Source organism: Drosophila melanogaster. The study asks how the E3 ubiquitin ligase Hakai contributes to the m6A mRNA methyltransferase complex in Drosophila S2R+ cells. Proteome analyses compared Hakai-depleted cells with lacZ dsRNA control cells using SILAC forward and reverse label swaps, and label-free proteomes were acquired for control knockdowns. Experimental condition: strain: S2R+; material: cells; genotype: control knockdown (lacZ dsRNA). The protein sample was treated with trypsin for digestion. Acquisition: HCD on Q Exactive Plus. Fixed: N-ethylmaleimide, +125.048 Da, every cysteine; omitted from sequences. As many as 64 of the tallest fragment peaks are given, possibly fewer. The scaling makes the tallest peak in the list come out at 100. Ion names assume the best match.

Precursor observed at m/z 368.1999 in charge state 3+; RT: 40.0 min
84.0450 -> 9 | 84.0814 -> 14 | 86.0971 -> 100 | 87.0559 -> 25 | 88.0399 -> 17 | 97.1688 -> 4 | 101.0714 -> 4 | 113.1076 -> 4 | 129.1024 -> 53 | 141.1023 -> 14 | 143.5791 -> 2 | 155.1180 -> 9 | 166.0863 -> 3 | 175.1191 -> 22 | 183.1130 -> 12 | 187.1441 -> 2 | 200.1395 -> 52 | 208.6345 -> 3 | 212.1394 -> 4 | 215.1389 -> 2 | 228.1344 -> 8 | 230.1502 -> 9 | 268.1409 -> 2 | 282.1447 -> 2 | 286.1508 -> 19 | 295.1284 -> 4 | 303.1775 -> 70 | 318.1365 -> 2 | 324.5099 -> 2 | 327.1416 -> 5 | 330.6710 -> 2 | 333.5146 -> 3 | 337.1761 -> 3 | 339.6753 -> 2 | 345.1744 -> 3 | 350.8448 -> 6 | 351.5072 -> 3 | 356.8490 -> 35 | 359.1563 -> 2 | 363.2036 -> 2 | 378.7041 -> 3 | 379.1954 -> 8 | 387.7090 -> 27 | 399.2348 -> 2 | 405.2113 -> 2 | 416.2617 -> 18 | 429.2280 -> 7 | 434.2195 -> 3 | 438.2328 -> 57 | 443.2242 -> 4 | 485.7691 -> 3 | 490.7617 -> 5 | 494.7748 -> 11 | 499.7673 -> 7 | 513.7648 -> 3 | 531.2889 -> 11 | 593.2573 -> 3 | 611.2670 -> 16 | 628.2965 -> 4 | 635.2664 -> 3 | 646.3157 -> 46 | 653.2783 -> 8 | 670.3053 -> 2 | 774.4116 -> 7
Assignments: 175.1191 is y1; 303.1775 is y2; 416.2617 is y3; 208.6345 is y3^2+; 531.2889 is y4; 646.3157 is y5; 774.4116 is y6; 387.7090 is y6^2+; 438.2328 is y7^2+; 494.7748 is y8^2+; 228.1344 is b2; 286.1508 is y2-NH3; 143.5791 is y2-NH3^2+; 399.2348 is y3-NH3; 378.7041 is y6-H2O^2+; 379.1954 is y6-NH3^2+; 429.2280 is y7-H2O^2+; 485.7691 is y8-H2O^2+; 670.3053 is b6-NH3; 87.0559 is a1; 200.1395 is a2; 187.1441 is internal-LT-CO; 212.1394 is internal-TK-H2O; 215.1389 is internal-LT; 230.1502 is internal-TK; 345.1744 is internal-TKD; 359.1563 is internal-KDD; 84.0450 is Imm-Q-NH3; 84.0814 is Imm-K-NH3; 86.0971 is Imm-L/I; 88.0399 is Imm-D; 101.0714 is Imm-Q
Potential peptides:
  NLTKDDLQR - 99%
Formula: C45H79N15O17; Mass error: +0.0 ppm; Bond coverage: 8 of 8; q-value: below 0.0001; Source protein: Eukaryotic translation initiation factor 3 subunit A (eIF3a, Q9VN25); Location: 313-321; Measured neutral mass: 1101.578 Da; Order not fixed by the main ion series: none